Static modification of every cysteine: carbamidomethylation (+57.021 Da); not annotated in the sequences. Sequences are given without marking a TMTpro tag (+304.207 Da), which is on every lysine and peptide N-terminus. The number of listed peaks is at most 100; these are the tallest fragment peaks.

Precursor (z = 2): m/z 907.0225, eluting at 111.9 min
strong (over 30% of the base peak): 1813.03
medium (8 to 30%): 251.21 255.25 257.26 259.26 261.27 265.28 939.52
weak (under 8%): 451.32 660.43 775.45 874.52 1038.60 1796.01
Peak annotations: y1 +K (451.32) | y5 (939.52) | y6 +V (1038.60) | b3 +ELL (660.43) | b4 +D (775.45) | b5 +V (874.52) | prec (1813.03)
Best candidate: ELLDVPNNYK
Reliability: probable, 90%
Could also be: -
Molecular formula: C70[13C]14H135N15[15N]4O24
Backbone bonds with an ion: 4 of 9
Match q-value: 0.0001
Measured neutral mass: 1812.030 Da

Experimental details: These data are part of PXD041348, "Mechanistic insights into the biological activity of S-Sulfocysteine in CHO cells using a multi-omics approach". organism=Cricetulus griseus. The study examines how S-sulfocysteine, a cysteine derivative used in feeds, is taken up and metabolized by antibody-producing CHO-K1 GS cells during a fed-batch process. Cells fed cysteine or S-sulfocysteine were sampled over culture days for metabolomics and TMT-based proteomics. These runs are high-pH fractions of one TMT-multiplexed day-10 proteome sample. Conditions of this sample: run type: fraction series; strain: CHO-K1 GS; material: cells; extract: tryptic peptides, high pH reversed-phase fraction; fraction: fraction 3. The proteins were cleaved with trypsin. The mass spectrometer was timsTOF Pro.